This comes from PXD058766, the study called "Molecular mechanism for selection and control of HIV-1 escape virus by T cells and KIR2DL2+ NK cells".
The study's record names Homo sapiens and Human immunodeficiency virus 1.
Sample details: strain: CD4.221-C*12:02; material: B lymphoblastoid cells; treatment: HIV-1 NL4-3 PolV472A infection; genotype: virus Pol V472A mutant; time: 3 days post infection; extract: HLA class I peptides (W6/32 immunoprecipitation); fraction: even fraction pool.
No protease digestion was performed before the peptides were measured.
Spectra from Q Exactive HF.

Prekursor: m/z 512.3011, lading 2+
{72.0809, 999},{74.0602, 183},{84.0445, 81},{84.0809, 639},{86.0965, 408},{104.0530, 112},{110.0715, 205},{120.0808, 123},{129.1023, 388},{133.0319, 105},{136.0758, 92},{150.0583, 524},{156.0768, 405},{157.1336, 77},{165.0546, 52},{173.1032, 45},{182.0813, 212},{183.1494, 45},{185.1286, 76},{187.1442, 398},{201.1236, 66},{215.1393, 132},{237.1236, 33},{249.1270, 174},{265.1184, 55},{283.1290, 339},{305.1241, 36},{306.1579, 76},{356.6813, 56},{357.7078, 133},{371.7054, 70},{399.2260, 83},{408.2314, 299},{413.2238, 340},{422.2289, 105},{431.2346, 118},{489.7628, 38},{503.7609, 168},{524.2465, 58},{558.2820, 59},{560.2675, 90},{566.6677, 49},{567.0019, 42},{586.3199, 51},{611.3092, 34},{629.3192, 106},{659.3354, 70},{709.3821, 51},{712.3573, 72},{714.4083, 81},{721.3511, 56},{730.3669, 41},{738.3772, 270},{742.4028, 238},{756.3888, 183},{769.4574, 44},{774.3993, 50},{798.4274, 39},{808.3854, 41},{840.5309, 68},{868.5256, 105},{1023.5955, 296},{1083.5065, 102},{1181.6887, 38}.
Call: STRPIITVH
Match confidence: 0.70
Competing matches: another sequence or form, probability 0.30
Precursor neutral mass: 1022.588 Da
Fragment ions:
{72.0809, 999} imm V,{74.0602, 183} imm T,{84.0445, 81} unknown,{84.0809, 639} unknown,{86.0965, 408} imm L/I,{104.0530, 112} unknown,{110.0715, 205} imm H,{120.0808, 123} unknown,{129.1023, 388} unknown,{133.0319, 105} unknown,{136.0758, 92} unknown,{150.0583, 524} unknown,{156.0768, 405} y1,{157.1336, 77} unknown,{165.0546, 52} unknown,{173.1032, 45} unknown,{182.0813, 212} unknown,{183.1494, 45} unknown,{185.1286, 76} unknown,{187.1442, 398} unknown,{201.1236, 66} unknown,{215.1393, 132} unknown,{237.1236, 33} unknown,{249.1270, 174} unknown,{265.1184, 55} unknown,{283.1290, 339} unknown,{305.1241, 36} unknown,{306.1579, 76} unknown,{356.6813, 56} unknown,{357.7078, 133} unknown,{371.7054, 70} unknown,{399.2260, 83} unknown,{408.2314, 299} unknown,{413.2238, 340} unknown,{422.2289, 105} unknown,{431.2346, 118} unknown,{489.7628, 38} unknown,{503.7609, 168} unknown,{524.2465, 58} unknown,{558.2820, 59} unknown,{560.2675, 90} unknown,{566.6677, 49} unknown,{567.0019, 42} unknown,{586.3199, 51} unknown,{611.3092, 34} unknown,{629.3192, 106} unknown,{659.3354, 70} unknown,{709.3821, 51} unknown,{712.3573, 72} unknown,{714.4083, 81} unknown,{721.3511, 56} unknown,{730.3669, 41} unknown,{738.3772, 270} unknown,{742.4028, 238} unknown,{756.3888, 183} unknown,{769.4574, 44} b7,{774.3993, 50} unknown,{798.4274, 39} unknown,{808.3854, 41} unknown,{840.5309, 68} a8,{868.5256, 105} b8,{1023.5955, 296} p,{1083.5065, 102} unknown,{1181.6887, 38} unknown.